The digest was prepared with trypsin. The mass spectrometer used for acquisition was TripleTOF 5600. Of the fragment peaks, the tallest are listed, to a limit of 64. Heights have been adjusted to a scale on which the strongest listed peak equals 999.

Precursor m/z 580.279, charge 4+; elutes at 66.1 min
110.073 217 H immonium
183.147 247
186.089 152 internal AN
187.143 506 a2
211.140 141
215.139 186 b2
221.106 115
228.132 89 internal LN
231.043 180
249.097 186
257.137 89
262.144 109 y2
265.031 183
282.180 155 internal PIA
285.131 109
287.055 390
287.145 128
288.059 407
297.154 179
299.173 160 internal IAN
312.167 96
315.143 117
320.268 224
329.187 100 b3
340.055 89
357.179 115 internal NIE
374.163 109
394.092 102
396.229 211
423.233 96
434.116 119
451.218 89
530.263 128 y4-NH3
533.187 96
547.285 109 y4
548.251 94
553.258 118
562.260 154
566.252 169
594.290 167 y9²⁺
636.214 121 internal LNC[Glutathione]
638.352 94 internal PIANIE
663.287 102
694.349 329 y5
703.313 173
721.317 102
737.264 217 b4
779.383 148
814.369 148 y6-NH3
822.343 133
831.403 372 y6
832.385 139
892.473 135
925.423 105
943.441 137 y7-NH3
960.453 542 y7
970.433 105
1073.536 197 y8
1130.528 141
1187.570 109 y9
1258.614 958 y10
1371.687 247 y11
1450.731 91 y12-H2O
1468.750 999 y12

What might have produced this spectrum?
TLNC[Glutathione]LPIANIEHFREDK (90%)

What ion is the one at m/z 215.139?
That peak, m/z 215.139, is b2: the first 2 residues (TL), charge 1+.